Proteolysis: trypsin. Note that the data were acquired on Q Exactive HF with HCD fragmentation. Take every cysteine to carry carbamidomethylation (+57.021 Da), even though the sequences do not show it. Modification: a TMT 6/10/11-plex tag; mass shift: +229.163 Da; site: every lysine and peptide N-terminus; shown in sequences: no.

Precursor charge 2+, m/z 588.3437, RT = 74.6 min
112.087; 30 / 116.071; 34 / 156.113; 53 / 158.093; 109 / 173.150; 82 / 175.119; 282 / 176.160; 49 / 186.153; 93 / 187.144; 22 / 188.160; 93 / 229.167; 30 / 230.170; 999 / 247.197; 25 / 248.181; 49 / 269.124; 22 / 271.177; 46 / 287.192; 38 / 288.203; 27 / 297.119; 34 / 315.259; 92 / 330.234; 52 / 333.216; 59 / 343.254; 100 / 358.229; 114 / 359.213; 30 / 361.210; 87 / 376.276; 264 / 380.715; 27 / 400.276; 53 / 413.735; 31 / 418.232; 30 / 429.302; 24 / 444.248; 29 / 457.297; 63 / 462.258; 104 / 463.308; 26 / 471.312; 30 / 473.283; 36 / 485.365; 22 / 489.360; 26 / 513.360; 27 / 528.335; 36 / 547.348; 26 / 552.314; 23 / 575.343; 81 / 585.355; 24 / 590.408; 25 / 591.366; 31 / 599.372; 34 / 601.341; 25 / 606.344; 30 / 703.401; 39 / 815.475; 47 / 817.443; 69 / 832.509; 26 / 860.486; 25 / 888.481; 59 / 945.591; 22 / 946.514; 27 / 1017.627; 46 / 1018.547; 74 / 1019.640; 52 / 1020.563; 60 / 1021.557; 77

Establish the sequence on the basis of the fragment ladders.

Precursor neutral mass is 1174.673 Da (m/z 588.3437, charge state 2+).

y series, C-terminal end first, starting from the mass of water plus a proton (19.018):
y1 175.119: +156.101 = R
y2 288.203: +113.084 = L/I
y 473.283: +185.080 = tentatively A + N, or G + Q, order unknown
y 601.341: +128.058 = Q
y 815.475: +214.134 = tentatively L/I + T, order unknown
Intact peptide (MH+) less the final y ion: 360.21 = M with the terminal +229.16

Reading the b ions from the N-terminus, with a proton (1.007) as the start:
b1 361.210: +360.203 = M with the terminal +229.16
b2 462.258: +101.048 = T
b3 575.343: +113.085 = L/I
b4 703.401: +128.058 = Q
b 817.443: +114.042 = a mass that would fit N, or G + G
b 888.481: +71.038 = A
How far from the last b ion to MH+ minus water? 269.19 = tentatively L/I + R, order unknown

The steps fix MTLQ[gap 114.042]ALR, where a mass stands for residues that they leave open. Leu and Ile weigh the same, so both are written L.

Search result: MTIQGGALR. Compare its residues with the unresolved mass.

Gap 114.042 -> GG (114.043)
Peptide mass: 1174.670 Da (calculated).

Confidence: very high
Peak assignments: 112.087: Imm-R-NH3, 158.093: y1-NH3, 175.119: y1, 230.170: intact tag, 271.177: y2-NH3, 288.203: y2, 333.216: a1, 361.210: b1, 444.248: b2-H2O, 462.258: b2, 473.283: y5, 547.348: a3, 575.343: b3, 601.341: y6, 703.401: b4, 815.475: y8, 817.443: b6, 860.486: a7, 888.481: b7